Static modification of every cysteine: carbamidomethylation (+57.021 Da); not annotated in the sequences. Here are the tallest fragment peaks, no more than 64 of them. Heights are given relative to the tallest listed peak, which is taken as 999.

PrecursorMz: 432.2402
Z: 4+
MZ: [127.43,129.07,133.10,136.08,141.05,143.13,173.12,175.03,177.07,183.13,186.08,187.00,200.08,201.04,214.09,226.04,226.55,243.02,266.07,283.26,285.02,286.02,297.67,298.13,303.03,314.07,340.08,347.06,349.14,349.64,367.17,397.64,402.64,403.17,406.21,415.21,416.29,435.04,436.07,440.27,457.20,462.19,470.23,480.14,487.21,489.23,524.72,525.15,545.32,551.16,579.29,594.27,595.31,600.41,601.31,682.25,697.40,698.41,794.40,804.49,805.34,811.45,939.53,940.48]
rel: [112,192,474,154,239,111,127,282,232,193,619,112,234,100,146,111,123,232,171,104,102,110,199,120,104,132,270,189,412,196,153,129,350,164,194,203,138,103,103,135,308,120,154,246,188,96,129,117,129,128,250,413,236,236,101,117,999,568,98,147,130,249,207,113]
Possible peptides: {"HQTIVVEDPIHGPKR": 0.99}
PTMs: none; Calculated mass: 1724.9322 Da; Mass error: -0.3 ppm; Explained intensity: 24%; Bond coverage: 10 of 14; Protein's organism: Trichodesmium erythraeum; Order not fixed by the main ion series: H1-Q2, E7-D8, P9-I10, G12-P13
Fragment annotation:
y5: 594.27
b3-H2O: 349.14
y7^2+: 402.64
y4: 457.20
y1: 175.03
b5: 579.29
b4: 480.14
b2: 266.07
b3: 367.17
y7: 804.49
y9^2+: 524.72
b4-H2O or b8^2+: 462.19
y2: 303.03

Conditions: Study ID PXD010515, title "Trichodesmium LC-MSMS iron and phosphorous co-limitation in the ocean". The biological source of the sample is Trichodesmium erythraeum IMS101. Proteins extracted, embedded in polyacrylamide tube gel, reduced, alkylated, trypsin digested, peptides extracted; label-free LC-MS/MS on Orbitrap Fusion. Experimental condition: strain: IMS101. The proteins underwent trypsin digestion. MS instrument: Orbitrap Fusion. Fragments were measured at unit resolution, so match them within 0.5 m/z.